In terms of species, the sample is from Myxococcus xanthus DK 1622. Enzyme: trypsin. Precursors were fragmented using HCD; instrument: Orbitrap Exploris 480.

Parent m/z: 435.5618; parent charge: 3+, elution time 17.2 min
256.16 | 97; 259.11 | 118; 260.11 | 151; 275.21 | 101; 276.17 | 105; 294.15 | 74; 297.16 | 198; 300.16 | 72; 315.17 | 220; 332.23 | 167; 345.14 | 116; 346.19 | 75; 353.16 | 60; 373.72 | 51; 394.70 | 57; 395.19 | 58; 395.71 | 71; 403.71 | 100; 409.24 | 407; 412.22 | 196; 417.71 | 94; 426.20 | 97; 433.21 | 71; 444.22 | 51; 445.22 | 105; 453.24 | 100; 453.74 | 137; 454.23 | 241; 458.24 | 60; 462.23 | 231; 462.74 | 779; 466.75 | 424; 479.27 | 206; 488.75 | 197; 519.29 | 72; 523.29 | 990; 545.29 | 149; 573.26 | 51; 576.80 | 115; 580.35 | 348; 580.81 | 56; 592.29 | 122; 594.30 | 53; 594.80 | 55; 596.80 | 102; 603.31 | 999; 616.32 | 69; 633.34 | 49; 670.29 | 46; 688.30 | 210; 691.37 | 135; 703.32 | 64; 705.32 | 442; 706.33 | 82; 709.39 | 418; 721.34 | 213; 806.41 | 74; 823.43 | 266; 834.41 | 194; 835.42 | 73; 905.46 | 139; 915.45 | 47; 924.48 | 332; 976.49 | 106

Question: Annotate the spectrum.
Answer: 633.34 y6, 373.72 y7++, 409.24 y8++, 466.75 y9++, 523.29 y10++, 603.31 y11++, 260.11 b2, 616.32 y6-NH3, 594.30 y11-H2O++, 300.16 internal LDA, 594.80 y11-H2O++ 13C

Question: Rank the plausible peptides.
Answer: VC[Carbamidomethyl]LDALSASGRR (confident)
Likely co-fragmented peptide: GKEFQDITNETFKGK [z=4] - 315.17 b3, 332.23 y3, 462.23 b4, 580.35 y5, 705.32 b6, 709.39 y6, 823.43 y7, 924.48 y8